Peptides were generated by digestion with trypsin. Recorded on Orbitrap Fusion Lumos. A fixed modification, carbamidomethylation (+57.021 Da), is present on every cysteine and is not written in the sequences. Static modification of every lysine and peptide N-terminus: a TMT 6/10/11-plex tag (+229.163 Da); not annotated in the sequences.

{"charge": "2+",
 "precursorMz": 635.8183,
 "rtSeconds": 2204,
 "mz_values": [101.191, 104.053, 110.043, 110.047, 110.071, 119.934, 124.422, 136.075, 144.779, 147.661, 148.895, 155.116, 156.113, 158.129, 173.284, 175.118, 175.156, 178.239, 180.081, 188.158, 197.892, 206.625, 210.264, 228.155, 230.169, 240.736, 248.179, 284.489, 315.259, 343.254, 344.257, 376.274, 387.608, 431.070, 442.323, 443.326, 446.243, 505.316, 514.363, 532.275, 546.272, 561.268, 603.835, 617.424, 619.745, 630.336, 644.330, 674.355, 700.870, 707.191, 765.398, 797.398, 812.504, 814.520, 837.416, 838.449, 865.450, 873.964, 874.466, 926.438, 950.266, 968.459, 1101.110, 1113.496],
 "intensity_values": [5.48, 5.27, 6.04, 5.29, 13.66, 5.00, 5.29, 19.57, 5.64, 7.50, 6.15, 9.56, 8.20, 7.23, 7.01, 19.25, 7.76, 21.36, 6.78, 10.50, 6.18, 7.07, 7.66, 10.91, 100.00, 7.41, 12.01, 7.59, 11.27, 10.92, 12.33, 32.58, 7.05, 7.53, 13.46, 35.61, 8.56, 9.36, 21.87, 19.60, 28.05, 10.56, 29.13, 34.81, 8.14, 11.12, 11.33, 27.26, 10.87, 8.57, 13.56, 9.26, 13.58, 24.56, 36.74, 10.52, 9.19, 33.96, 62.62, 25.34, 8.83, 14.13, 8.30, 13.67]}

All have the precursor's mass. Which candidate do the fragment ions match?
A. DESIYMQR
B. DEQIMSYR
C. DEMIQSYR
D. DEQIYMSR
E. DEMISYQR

Result: A, DESIYMQR.

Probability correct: 99%
Ions assigned: imm(M) 104.053 | imm(Y) 136.075 | y1 175.118 | whole tag 230.169 | a2 446.243 | b3 561.268 | b4 674.355 | y6 797.398 | b5 837.416 | y7 926.438 | b6 968.459